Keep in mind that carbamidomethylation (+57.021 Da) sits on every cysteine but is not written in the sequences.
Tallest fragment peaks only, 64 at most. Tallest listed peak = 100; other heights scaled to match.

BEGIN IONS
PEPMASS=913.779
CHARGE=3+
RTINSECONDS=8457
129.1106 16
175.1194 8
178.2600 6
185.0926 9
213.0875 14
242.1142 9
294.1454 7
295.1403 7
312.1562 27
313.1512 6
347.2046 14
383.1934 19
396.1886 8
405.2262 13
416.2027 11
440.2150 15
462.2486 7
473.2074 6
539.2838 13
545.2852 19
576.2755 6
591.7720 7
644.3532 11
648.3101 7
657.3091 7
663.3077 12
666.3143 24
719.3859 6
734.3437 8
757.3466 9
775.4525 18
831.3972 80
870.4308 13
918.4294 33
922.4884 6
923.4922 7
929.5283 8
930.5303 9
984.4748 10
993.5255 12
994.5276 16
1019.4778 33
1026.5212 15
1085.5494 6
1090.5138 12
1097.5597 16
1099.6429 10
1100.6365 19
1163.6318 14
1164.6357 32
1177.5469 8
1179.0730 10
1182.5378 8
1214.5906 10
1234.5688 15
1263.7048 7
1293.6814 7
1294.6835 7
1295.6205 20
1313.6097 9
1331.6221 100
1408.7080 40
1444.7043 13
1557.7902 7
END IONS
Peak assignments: 175.12 y1 +R | 347.20 y3 +AT | 576.28 y6 +GGD | 663.31 y7 +S | 734.34 y8 +A | 831.40 y9 +P | 416.20 y9^2+ | 918.43 y10 +S | 1019.48 y11 +T | 1090.51 y12 +A | 1177.55 y13 +S | 1234.57 y14 +G | 1331.62 y15 +P | 666.31 y15^2+ | 1444.70 y16 +L | 1557.79 y17 +L | 1179.07 y25^2+ | 1214.59 y26^2+ +A | 213.09 b2 +DP | 312.16 b3 +V | 383.19 b4 +A | 440.22 b5 +G | 539.28 b6 +V | 1182.54 b12 | 591.77 b12^2+ | 1295.62 b13 +L | 648.31 b13^2+ | 1408.71 b14 +L | 1313.61 y15-H2O | 657.31 y15-H2O^2+ | 294.15 b3-H2O | 185.09 a2 | 242.11 PGS internal | 313.15 PGSA internal
Match: DPVAGVGGMNHFLLPGSATSPASGGDATR [99%]
Protein's organism: Rhizobium etli; Observed mass: 2738.315 Da

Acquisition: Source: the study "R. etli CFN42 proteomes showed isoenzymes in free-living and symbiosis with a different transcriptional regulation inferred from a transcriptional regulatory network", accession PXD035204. The sample under study is from Rhizobium etli CFN 42. Experimental condition: strain: CFN42; material: free-living cells; setting: free-living culture; time: 6 h growth; medium: minimal medium with ammonium chloride and succinate. Proteins were cut into peptides with trypsin. Fragment spectra were generated by HCD and measured on LTQ.